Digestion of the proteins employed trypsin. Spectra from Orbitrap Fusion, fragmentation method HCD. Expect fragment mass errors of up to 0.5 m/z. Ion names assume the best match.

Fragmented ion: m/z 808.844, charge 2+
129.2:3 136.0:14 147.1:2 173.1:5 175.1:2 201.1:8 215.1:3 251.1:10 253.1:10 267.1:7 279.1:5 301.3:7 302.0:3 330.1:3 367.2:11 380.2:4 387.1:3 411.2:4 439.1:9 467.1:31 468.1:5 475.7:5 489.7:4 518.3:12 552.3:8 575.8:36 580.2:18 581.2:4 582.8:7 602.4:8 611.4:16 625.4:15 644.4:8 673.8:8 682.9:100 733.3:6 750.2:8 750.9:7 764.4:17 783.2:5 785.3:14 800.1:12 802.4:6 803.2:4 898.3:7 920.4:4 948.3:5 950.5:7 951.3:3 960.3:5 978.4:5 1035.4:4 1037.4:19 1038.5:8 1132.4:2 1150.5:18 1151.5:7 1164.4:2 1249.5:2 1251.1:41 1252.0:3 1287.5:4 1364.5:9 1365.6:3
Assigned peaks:
  253.1 y(2) +YA
  475.7 y(9)(2+)
  1037.4 y(10) +S
  1287.5 y(12) +HI
  644.4 y(12)(2+)
  201.1 b(2) +AE
  330.1 b(3) +E
  580.2 b(5) +HI
  978.4 b(9)
  1035.4 b(10) +G
  518.3 b(10)(2+)
  1249.5 b(12) +DV
  625.4 b(12)(2+)
  1364.5 b(13) +D
  682.9 b(13)(2+)
  960.3 b(9)-18
  173.1 a(2)
  302.0 a(3)
  439.1 a(4)
  552.3 a(5)
  467.1 y(4) or b(4)
  575.8 y(11)(2+) or b(11)(2+)
  764.4 b(14)(2+) or y(14)-18(2+)
  1150.5 y(11) or b(11)
  800.1 precursor-18(2+)
  136.0 Imm-Y
  581.2 b(5) 13C
  1038.5 y(10) 13C
  1365.6 b(13) 13C
Proposed sequence: AEEHISSSHGDVDYA
Match confidence: 0.99
Modified residues: none | Chemical formula: C67H97N19O28 | Intensity explained: 62% | Neutral mass: 1615.673 Da | Specificity: one end was not made by the enzyme | Order taken from the database: A1-E2, H4-I5, S7-H9, D11-V12, Y14-A15